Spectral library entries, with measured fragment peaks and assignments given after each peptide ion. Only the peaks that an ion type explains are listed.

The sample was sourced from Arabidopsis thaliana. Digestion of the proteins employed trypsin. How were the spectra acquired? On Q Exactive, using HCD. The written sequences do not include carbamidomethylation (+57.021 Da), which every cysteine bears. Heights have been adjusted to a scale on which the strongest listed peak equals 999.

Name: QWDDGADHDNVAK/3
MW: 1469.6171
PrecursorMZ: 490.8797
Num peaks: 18
218.150 154 y2
298.118 251 b2-NH3
342.178 70 y6^2
435.211 99 y8^2
463.720 344 y9^2
484.876 999 parent-H2O^3
511.683 87 b9-H2O^2
521.233 300 y10^2
546.289 83 y5
568.706 125 b10-H2O^2
569.207 125 b10-H2O^2+i
569.743 117 y11-H2O^2
570.239 159 y11-NH3^2
578.747 673 y11^2
618.239 69 b11-H2O^2
618.741 72 b11-H2O^2+i
653.757 72 b12-H2O^2
798.370 60 y7
Confidence: almost certain

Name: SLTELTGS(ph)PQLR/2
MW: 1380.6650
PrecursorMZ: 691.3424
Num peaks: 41
173.129 603 a2
175.119 197 y1
201.124 463 b2
203.103 114 int. TE-CO
213.087 83 int. TE-H2O
215.139 93 int. LT
231.098 376 int. TE
284.161 209 b3-H2O
288.203 68 y2
302.171 244 b3
326.171 67 int. LTE-H2O
344.182 190 int. LTE
413.203 361 b4-H2O
431.214 249 b4
445.231 49 int. TELT
476.235 88 y8^2
513.314 628 y4
516.303 117 a5
526.287 168 b5-H2O
542.293 87 y10-H3PO4^2
544.298 139 b5
582.277 126 y10-H2O^2
582.335 66 y5-H3PO4
591.281 211 y10^2
627.336 110 b6-H2O
639.358 567 y6-H3PO4
642.351 168 parent-H3PO4^2
680.312 111 y5
682.334 280 parent-H2O^2
737.334 585 y6
740.405 637 y7-H3PO4
771.388 57 b8-H3PO4
838.382 999 y7
853.489 298 y8-H3PO4
933.459 51 y8-H2O
951.467 491 y8
982.532 115 y9-H3PO4
1062.496 99 y9-H2O
1080.509 161 y9
1083.579 146 y10-H3PO4
1181.556 225 y10
Confidence: almost certain

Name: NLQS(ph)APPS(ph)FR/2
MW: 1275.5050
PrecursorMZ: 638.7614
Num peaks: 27
175.119 117 y1
200.139 953 a2
228.134 401 b2
242.150 63 int. LQ
293.161 143 y5-H3PO4^2
322.187 149 y2
339.167 66 b3-NH3
342.149 130 y5^2
356.193 293 b3
391.209 95 y3-H3PO4
425.214 173 b4-H3PO4
476.208 306 y8-H3PO4^2
488.261 310 y4-H3PO4
489.186 90 y3
496.251 355 b5-H3PO4
525.197 133 y8^2
532.752 60 y9-H3PO4^2
585.314 999 y5-H3PO4
586.238 61 y4
589.771 400 parent-H3PO4^2
656.351 194 y6-H3PO4
683.291 979 y5
754.327 111 y6
823.349 375 y7-H3PO4
921.327 143 y7
951.410 92 y8-H3PO4
1032.359 73 y8-NH3
Confidence: almost certain